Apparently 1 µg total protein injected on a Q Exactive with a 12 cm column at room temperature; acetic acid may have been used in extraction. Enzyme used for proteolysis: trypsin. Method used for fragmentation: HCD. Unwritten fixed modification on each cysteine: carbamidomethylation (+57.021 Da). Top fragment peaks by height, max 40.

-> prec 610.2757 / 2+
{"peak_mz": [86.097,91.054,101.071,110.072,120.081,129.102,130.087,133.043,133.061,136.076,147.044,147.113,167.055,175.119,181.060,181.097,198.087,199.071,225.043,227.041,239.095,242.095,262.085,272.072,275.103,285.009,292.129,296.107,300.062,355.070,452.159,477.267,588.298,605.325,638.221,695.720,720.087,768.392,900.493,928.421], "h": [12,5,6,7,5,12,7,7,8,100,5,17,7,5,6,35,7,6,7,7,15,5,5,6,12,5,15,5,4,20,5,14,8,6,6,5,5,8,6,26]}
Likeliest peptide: YQCYQSGSVK (confidence 0.99)
Formula: C52H78N14O18S; Intensity explained: 54%; Precursor neutral mass: 1218.537 Da; Order taken from the database: Y1-Q2, S6-V9
Ion assignments:
Imm-Q: 101.071
y1-H2O: 129.102
y1-NH3: 130.087
Imm-C(cam): 133.043
Imm-Y: 136.076
y1: 147.113
b2-NH3: 275.103
b2: 292.129
b3: 452.159
y5: 477.267
y6-NH3: 588.298
y6: 605.325
y7: 768.392
y8: 928.421